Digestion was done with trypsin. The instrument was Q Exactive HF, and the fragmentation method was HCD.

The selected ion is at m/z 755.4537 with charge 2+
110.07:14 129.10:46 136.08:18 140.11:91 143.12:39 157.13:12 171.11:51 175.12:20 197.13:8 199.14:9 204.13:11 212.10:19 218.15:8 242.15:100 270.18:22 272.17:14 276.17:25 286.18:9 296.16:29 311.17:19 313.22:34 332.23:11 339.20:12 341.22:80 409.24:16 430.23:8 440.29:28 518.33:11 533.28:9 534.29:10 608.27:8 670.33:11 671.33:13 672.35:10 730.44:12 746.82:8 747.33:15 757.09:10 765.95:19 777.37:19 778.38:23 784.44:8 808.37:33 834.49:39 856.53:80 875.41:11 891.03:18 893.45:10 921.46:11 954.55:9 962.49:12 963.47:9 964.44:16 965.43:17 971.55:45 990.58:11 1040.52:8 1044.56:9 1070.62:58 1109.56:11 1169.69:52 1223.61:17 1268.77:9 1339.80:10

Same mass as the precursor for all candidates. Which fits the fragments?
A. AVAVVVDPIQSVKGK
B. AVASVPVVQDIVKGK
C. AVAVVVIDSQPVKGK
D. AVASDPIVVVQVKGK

It's A: AVAVVVDPIQSVKGK. The counts of b and y ions that match are 13 for A, 6 for B, 11 for C and 6 for D.

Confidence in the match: secure, 99%
Marked peaks:
y2+ 204.13
y3+ 332.23
y5+ 518.33
y8+ 856.53
y9+ 971.55
y10+ 1070.62
y11+ 1169.69
y12+ 1268.77
y13+ 1339.80
b2+ 171.11
b3+ 242.15
b4+ 341.22
b5+ 440.29
y1-H2O+ 129.10
a2+ 143.12
a4+ 313.22
VV internal 199.14
VAV internal 270.18
PIQ internal 339.20